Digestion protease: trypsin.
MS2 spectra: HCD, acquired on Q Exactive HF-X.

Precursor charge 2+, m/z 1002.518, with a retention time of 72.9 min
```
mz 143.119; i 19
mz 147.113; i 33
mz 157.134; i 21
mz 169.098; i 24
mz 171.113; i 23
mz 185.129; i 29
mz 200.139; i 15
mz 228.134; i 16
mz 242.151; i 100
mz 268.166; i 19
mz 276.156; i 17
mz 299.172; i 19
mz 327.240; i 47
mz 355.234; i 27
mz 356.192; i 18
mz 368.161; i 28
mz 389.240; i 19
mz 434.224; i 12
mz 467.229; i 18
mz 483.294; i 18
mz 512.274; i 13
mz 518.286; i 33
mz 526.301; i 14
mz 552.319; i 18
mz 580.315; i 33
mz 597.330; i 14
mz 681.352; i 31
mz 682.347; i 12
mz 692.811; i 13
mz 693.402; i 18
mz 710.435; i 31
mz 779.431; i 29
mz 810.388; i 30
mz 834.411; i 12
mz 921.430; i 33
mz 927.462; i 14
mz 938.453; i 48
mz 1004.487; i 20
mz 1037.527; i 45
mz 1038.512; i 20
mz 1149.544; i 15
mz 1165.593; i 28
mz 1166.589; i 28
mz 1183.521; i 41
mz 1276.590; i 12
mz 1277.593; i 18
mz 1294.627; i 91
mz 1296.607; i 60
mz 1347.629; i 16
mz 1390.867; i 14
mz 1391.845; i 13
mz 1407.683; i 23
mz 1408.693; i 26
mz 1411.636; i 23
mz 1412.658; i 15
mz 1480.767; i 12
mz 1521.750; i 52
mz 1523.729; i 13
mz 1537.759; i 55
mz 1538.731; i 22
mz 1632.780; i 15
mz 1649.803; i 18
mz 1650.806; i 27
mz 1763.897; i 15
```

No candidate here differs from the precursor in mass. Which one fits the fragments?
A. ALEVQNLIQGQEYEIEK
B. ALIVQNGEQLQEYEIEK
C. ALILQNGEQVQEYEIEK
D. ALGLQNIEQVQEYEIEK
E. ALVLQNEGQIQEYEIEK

Best fit: D
Matched b and y ions per candidate: 8 for A, 8 for B, 11 for C, 18 for D and 8 for E.

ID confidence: 99%
Matched peaks:
143.119: internal LG-CO
147.113: y(1)
157.134: a(2)
171.113: internal LG
185.129: b(2)
200.139: internal NI-CO
228.134: internal NI
242.151: b(3)
276.156: y(2)
299.172: internal GLQ
327.240: a(4)
355.234: b(4)
356.192: internal LQN
389.240: y(3)
483.294: b(5)
518.286: y(4)
580.315: b(6)-NH3
597.330: b(6)
681.352: y(5)
693.402: b(7)-NH3
810.388: y(6)
921.430: y(7)-NH3
938.453: y(7)
1037.527: y(8)
1165.593: y(9)
1166.589: y(9) M+1
1276.590: y(10)-H2O
1277.593: y(10)-NH3
1294.627: y(10)
1407.683: y(11)
1408.693: y(11) M+1
1521.750: y(12)
1632.780: y(13)-NH3
1649.803: y(13)
1650.806: y(13) M+1